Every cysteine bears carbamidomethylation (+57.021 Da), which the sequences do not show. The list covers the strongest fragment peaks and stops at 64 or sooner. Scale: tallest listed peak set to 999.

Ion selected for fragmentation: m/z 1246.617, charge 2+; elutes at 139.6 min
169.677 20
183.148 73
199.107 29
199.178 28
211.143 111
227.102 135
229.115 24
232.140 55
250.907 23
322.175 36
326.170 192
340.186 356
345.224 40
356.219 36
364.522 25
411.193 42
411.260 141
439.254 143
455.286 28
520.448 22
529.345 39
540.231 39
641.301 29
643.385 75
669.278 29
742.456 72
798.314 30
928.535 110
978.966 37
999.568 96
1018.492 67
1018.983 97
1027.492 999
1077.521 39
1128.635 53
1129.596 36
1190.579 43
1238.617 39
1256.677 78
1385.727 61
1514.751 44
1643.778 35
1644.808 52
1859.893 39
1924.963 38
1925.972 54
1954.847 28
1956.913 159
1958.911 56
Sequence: LPEVPPSEEEEQEAWVNALLGR
Match probability: 99%
Modified residues: none | Theoretical neutral mass: 2491.2231 Da | Protein: Testis-expressed protein 2 (TEX2, Q8IWB9) | Residues: 809-830 | Residues the ladder does not order: L1-P2, S7-E8, Q12-E13, A18-L19, G21-R22
Matched peaks: a2+ 183.148 | int. PE-CO 199.107 | b2+ 211.143 | int. PE 227.102 | y2+ 232.140 | b3-H2O+ 322.175 | int. PEV 326.170 | b3+ 340.186 | y3+ 345.224 | a4+ 411.260 | b4+ 439.254 | y5+ 529.345 | int. PPSEE 540.231 | y6+ 643.385 | y7+ 742.456 | y8+ 928.535 | y17++ 978.966 | y9+ 999.568 | y18-H2O++ 1018.492 | y18-NH3++ 1018.983 | y18++ 1027.492 | y11+ 1256.677 | y12+ 1385.727 | y13+ 1514.751 | y14+ 1643.778 | y16+ 1859.893 | y17+ 1956.913

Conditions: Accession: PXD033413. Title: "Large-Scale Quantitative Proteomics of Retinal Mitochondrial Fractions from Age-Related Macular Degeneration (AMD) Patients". The origin of the sample is Homo sapiens. Sample details: material: retinal pigment epithelium, organelle-enriched fraction; clinical group: early AMD (Minnesota Grading System stage 2). The protease used was trypsin. MS used: Orbitrap Fusion Lumos.